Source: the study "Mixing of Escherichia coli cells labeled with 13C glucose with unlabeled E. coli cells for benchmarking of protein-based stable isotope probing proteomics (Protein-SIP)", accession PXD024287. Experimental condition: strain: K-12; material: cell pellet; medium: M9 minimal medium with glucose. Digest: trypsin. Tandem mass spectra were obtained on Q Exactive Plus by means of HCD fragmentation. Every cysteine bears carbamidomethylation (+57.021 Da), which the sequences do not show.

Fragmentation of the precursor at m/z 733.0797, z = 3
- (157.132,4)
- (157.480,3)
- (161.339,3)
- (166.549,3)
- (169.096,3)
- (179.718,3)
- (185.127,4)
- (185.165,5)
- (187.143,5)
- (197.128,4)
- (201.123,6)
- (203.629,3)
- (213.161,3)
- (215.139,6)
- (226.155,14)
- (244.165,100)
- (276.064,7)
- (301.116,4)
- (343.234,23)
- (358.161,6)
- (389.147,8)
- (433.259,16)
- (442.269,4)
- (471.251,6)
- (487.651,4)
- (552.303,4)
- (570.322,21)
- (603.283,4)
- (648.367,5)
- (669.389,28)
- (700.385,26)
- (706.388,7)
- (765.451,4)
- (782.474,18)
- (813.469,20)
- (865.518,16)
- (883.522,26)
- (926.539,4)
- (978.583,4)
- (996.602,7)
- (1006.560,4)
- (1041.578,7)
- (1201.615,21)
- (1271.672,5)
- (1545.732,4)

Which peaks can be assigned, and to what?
{"244.165": "y2 +PK", "343.234": "y3 +V", "700.385": "y6 +DEI", "813.469": "y7 +L", "926.539": "y8 +L", "1041.578": "y9 +D", "1201.615": "y10 +C", "471.251": "b4", "570.322": "b5 +V", "669.389": "b6 +V", "782.474": "b7 +L", "883.522": "b8 +T", "442.269": "b8 2+", "996.602": "b9 +I", "1271.672": "b11 +CD", "226.155": "y2-H2O", "552.303": "b5-H2O", "765.451": "b7-NH3", "865.518": "b8-H2O", "433.259": "b8-H2O 2+", "978.583": "b9-H2O", "185.165": "internal VL-CO", "187.143": "internal LT-CO", "197.128": "internal VP", "213.161": "internal VL", "215.139": "internal LT", "276.064": "internal CD", "358.161": "internal LDE", "389.147": "internal ICD"}

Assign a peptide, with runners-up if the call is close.
KNIDVVLTICDLLDEIVPK
Confidence in the match: 99%